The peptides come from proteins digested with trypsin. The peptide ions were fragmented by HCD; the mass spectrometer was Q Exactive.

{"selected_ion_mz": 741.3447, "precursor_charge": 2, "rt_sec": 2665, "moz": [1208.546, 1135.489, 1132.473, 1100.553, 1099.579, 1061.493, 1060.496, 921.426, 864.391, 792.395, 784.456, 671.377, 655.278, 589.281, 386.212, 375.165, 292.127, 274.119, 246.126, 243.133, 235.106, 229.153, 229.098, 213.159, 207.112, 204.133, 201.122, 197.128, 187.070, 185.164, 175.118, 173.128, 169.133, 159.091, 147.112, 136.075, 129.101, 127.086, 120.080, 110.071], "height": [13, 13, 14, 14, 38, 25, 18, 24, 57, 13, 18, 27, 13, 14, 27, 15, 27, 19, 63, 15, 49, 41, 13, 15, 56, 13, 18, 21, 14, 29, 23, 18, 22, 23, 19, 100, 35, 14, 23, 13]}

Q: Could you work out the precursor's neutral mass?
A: The expression (m/z − 1.00728) × 2 evaluates to 1480.675 Da.

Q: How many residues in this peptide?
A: Its length is 12 residues.

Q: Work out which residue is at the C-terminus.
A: Lysine (K).

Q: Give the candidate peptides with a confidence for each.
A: C(+57.02)LTWEGQQFQGK (firm)

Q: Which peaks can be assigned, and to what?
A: 246.13 is a(2), 129.10 is y(1)-18, 921.43 is y(8), 120.08 is immonium F, 159.09 is immonium W, 274.12 is b(2), 147.11 is y(1), 375.17 is b(3), 1132.47 is b(9)-18, 204.13 is y(2), 1208.55 is y(10), 792.40 is y(7)

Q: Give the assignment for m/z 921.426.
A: At m/z 921.426 the ion is y(8), which denotes the last 8 residues (EGQQFQGK), charge 1+.

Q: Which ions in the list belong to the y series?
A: y1, y2, y7, y8 and y10.